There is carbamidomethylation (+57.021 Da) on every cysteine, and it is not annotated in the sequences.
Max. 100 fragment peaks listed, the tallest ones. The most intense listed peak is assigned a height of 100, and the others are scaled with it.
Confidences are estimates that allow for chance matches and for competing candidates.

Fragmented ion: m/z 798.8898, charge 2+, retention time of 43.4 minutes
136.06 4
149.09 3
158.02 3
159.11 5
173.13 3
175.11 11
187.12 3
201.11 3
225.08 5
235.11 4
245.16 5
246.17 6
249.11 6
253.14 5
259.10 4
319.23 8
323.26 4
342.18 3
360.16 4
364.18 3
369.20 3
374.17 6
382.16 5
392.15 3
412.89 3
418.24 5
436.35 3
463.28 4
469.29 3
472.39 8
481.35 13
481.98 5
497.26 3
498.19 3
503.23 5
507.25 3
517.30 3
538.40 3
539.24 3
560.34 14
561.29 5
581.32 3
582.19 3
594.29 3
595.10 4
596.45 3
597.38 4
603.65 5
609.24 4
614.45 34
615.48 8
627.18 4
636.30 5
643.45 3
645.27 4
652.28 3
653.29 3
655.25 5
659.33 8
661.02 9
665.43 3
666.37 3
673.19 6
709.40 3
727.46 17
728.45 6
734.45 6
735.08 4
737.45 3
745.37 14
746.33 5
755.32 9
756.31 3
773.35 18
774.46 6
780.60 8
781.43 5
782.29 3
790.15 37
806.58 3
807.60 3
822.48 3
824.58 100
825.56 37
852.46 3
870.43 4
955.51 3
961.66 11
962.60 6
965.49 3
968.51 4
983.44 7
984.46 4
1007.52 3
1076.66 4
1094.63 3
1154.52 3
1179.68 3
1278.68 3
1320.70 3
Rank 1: EFDEDHPLPVVGSR [99%]
Calculated monoisotopic mass: 1595.7580 Da | Share of listed intensity explained: 65% | Bond coverage: 11 of 13 | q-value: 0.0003 | Taxon: Trypanosoma brucei | Order not shown by the fragments: E1-F2, G12-S13
Interpreted peaks: 175.11 is y1, 319.23 is y3, 418.24 is y4, 517.30 is y5, 614.45 is y6, 727.46 is y7, 824.58 is y8, 961.66 is y9, 481.35 is y9^2, 1076.66 is y10, 1320.70 is y12, 661.02 is y12^2, 392.15 is b3, 636.30 is b5, 773.35 is b6, 870.43 is b7, 983.44 is b8, 1179.68 is b10, 1278.68 is b11, 245.16 is y2-17, 596.45 is y6-18, 597.38 is y6-17, 806.58 is y8-18, 472.39 is y9-18^2, 259.10 is b2-18, 374.17 is b3-18, 503.23 is b4-18, 755.32 is b6-18, 852.46 is b7-18, 965.49 is b8-18, 249.11 is a2, 364.18 is a3, 745.37 is a6, 955.51 is a8, 790.15 is precursor-18^2, 615.48 is y6+i, 728.45 is y7+i, 774.46 is b6+i, 825.56 is y8+i, 962.60 is y9+i, 984.46 is b8+i

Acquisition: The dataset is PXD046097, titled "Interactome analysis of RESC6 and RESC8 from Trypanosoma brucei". Sample organism: Trypanosoma brucei. Peptides were produced with trypsin as the protease. How were the spectra acquired? On Orbitrap Fusion Lumos, using HCD. MS2 resolution: low (0.5 m/z tolerance).